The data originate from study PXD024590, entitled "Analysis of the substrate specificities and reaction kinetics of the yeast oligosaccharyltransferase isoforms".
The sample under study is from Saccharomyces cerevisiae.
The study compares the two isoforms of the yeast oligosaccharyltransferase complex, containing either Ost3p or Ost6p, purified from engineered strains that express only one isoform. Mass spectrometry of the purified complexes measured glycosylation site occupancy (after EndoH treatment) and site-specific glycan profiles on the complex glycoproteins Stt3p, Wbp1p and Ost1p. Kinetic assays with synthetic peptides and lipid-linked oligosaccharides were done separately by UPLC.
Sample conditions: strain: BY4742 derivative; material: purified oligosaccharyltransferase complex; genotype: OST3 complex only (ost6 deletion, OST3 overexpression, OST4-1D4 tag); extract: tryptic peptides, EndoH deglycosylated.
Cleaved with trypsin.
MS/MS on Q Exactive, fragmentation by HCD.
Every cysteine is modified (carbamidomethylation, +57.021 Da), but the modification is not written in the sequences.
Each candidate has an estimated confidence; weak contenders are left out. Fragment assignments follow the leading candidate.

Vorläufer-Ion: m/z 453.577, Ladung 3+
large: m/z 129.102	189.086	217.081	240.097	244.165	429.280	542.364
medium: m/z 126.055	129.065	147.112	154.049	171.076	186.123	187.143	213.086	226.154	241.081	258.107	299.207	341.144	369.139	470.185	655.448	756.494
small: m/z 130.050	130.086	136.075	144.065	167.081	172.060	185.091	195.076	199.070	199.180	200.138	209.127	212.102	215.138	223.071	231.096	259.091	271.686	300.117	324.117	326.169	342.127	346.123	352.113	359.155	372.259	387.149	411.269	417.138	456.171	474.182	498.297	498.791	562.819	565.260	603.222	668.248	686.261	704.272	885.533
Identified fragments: 129.102 y1-H2O; 130.086 y1-NH3; 147.112 y1; 186.123 int. GK; 187.143 int. TI-CO; 189.086 a2; 199.070 b2-H2O; 213.086 int. ET-H2O; 215.138 int. TI; 217.081 b2; 226.154 y2-H2O; 231.096 int. ET; 240.097 int. EQ-H2O; 241.081 int. EE-H2O; 244.165 y2; 258.107 int. EQ; 259.091 int. EE; 271.686 y5^2; 299.207 int. LGK; 341.144 int. QET-H2O; 346.123 b3; 359.155 int. QET; 369.139 int. EEQ-H2O; 372.259 y3; 387.149 int. EEQ; 411.269 y4-H2O; 429.280 y4; 456.171 b4-H2O; 474.182 b4; 498.297 y9-H2O^2; 498.791 y9-NH3^2; 542.364 y5; 562.819 y10-H2O^2; 603.222 b5; 655.448 y6; 686.261 b6-H2O; 704.272 b6; 756.494 y7; 885.533 y8
Peptide matches:
#1 SEEQETILGKPK | 99%
Mods: none
Calculated monoisotopic mass: 1357.7089 Da
Explained intensity: 83%
Bonds covered: 10 of 11
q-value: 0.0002